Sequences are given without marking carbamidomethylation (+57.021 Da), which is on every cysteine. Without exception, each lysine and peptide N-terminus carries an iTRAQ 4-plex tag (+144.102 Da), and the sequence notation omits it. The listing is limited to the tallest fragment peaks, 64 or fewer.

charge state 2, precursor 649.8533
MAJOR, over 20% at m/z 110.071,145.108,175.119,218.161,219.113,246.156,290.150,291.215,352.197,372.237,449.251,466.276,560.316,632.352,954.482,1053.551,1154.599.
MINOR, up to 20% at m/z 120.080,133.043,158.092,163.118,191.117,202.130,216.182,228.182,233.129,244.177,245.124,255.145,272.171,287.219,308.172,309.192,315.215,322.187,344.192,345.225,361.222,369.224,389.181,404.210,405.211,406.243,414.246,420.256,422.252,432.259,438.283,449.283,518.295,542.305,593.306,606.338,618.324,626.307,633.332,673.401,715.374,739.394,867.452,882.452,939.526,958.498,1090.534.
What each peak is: 175.12 is y1 +R | 272.17 is y2 +P | 369.22 is y3 +P | 466.28 is y4 +P | 626.31 is y5 +C | 739.39 is y6 +I | 867.45 is y7 +Q | 954.48 is y8 +S | 1053.55 is y9 +V | 246.16 is b1 +T | 345.23 is b2 +V | 432.26 is b3 +S | 560.32 is b4 +Q | 673.40 is b5 +I | 158.09 is y1-NH3 | 255.15 is y2-NH3 | 352.20 is y3-NH3 | 449.25 is y4-NH3 | 414.25 is b3-H2O | 542.31 is b4-H2O | 218.16 is a1 | 133.04 is imm(C(cam)) | 145.11 is tag ion
Peptide matches: {"TVSQICPPPR": "99%"}
Mods: only the fixed ones | Bonds covered: 9 of 9 | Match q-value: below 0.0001 | Protein match: Cilia- and flagella-associated protein 77 (Cfap77, A0A087WRI3) | Residues the ladder does not order: none

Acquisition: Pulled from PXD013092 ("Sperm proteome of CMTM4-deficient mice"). The sample analysed here came from Mus musculus. Sample details: material: sperm; itraq mix: Cmtm4 knockout and wild type. Digestion was done with trypsin. The peptides were measured on Q Exactive.